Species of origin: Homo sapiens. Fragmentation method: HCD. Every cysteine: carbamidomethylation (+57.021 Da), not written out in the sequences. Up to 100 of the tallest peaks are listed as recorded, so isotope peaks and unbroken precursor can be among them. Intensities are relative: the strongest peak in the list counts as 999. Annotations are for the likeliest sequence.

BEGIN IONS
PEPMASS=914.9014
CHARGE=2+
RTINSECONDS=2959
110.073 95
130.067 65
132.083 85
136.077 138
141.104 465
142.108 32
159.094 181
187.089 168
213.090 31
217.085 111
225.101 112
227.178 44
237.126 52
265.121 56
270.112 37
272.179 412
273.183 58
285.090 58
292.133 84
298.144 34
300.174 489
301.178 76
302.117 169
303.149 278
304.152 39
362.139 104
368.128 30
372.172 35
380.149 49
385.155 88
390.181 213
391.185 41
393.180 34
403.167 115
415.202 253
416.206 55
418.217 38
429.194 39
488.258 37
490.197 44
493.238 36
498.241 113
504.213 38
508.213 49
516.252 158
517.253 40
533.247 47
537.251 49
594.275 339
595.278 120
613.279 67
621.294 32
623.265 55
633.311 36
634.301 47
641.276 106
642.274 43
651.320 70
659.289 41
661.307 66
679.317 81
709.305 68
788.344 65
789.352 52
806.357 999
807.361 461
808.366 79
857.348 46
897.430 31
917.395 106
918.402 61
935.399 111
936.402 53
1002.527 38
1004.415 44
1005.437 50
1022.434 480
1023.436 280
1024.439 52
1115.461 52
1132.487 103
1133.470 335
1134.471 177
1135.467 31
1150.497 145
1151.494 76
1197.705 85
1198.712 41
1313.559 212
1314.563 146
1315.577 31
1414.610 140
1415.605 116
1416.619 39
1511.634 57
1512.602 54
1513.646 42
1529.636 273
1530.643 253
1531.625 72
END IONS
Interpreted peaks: y2 +HF 303.15, y3 +S 390.18, y4 +F 537.25, y5 +G 594.28, y6 +D 709.31, y7 +P 806.36, y8 +E 935.40, y9 +S 1022.43, y10 +Q 1150.50, y11 +Y 1313.56, y12 +T 1414.61, y13 +D 1529.64, b2 +LW 300.17, b3 +D 415.20, b4 +T 516.25, b5 +Y 679.32, y3-H2O 372.17, y7-H2O 788.34, y8-H2O 917.40, y9-H2O 1004.42, y10-H2O 1132.49, y10-NH3 1133.47, y13-H2O 1511.63, y13-NH3 1512.60, b4-H2O 498.24, b5-H2O 661.31, b8-H2O 1005.44, a2 272.18, a4 488.26, a5 651.32, int PD 213.09, int DT 217.09, int SH 225.10, int TY-CO 237.13, int TY 265.12, int PDG 270.11, int YQ 292.13, int WD 302.12, int DTY-H2O 362.14, int DTY 380.15, int WDT-H2O 385.16, int TYQ 393.18, int WDT 403.17, int GFSH 429.19, int PDGFS 504.21, int DTYQ 508.21, int PDGFSH 641.28, imm(H) 110.07, imm(Y) 136.08, imm(W) 159.09, a2 isotope 273.18, b2 isotope 301.18, y2 isotope 304.15, y3 isotope 391.19, b3 isotope 416.21, b4 isotope 517.25, y5 isotope 595.28, int PDGFSH isotope 642.27, y7-H2O isotope 789.35, y7 isotope 807.36, y7 2nd isotope 808.37, y8-H2O isotope 918.40, y8 isotope 936.40, y9 isotope 1023.44, y9 2nd isotope 1024.44, y10-NH3 isotope 1134.47, y10-NH3 2nd isotope 1135.47, y10 isotope 1151.49, y11 isotope 1314.56, y11 2nd isotope 1315.58, y12 isotope 1415.61, y12 2nd isotope 1416.62, y13 isotope 1530.64
Best hit: LWDTYQSEPDGFSHF - confident
Mods: none | Monoisotopic mass: 1827.7740 Da | Precursor error: +7.8 ppm | Matched intensity: 84% | Source protein: TBC1 domain family member 22A (TBC1D22A, Q8WUA7) | Stretches of unproven order: L1-W2, H14-F15